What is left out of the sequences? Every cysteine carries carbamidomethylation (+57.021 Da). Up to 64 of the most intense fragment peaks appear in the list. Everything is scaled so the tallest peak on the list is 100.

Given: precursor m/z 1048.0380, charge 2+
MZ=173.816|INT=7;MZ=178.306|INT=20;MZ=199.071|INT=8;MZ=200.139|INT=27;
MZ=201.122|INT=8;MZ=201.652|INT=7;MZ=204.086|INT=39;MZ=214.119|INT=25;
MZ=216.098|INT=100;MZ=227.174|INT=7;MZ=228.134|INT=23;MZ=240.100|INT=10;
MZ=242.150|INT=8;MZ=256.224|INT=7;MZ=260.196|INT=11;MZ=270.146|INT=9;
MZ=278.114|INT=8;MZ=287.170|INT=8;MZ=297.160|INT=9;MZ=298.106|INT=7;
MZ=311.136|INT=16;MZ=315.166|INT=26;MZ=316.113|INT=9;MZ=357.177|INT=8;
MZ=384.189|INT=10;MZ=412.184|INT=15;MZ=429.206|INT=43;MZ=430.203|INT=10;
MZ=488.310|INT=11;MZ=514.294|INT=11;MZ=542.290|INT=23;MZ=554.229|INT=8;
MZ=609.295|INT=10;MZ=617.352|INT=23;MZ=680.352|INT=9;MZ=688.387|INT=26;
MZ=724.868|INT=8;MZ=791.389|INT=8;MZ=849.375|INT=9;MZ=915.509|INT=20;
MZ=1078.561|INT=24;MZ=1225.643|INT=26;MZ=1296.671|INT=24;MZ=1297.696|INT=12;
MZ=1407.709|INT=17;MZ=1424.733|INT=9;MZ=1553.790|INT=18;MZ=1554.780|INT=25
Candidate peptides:
- TNVNIEQAFYNLAEDILK | high, 99%
Modifications: none | Calculated mass: 2094.0633 Da | Precursor error: -0.9 ppm | Share of listed intensity explained: 72% | Backbone bonds with an ion: 13 of 17 | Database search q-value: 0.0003 | Precursor neutral mass: 2094.061 Da | Order not shown by the fragments: T1-N2, N11-L12, D15-I16, L17-K18
Fragment matches: y2 +LK = 260.196, y4 +DI = 488.310, y5 +E = 617.352, y6 +A = 688.387, y8 +NL = 915.509, y9 +Y = 1078.561, y10 +F = 1225.643, y11 +A = 1296.671, y12 +Q = 1424.733, y13 +E = 1553.790, b2 +TN = 216.098, b3 +V = 315.166, b4 +N = 429.206, b5 +I = 542.290, b12 = 1407.709, b2-NH3 = 199.071, b3-H2O = 297.160, b4-NH3 = 412.184, a3 = 287.170, a5 = 514.294, int(NI-CO) = 200.139, int(NV) = 214.119, int(IL) = 227.174, int(NI) = 228.134, int(YN) = 278.114, int(AED-H2O) = 298.106, int(FY) = 311.136, int(AED) = 316.113, int(NIE) = 357.177

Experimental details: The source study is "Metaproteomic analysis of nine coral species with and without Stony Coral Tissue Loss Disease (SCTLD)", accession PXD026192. Experimental condition: organism: Dichocoenia stokesii; material: coral nubbin (tissue with skeleton). The digesting enzyme was trypsin. MS used: Orbitrap Fusion Lumos.